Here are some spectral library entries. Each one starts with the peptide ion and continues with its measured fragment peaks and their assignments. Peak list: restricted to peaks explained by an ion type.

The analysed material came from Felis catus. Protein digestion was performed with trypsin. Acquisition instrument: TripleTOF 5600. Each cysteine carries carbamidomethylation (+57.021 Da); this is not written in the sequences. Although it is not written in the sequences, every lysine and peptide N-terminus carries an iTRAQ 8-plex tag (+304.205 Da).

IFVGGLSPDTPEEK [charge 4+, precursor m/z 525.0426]
  [157.098]=8 internal VG
  [199.106]=12 internal TP
  [305.213]=34 intact tag
  [390.298]=14 a1
  [418.294]=100 b1
  [451.312]=65 y1
  [537.359]=10 a2
  [565.365]=36 b2
  [580.357]=24 y2
  [709.403]=11 y3
  [778.472]=16 b5
  [806.456]=19 y4
Match probability: 99%

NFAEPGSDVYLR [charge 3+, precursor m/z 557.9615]
  [136.077]=25 immonium Y
  [175.118]=41 y1
  [419.255]=100 b1
  [538.326]=36 a2
  [550.339]=33 y4
  [566.319]=57 b2
  [637.359]=27 b3
  [809.402]=24 y7
  [906.467]=49 y8
Match probability: 99%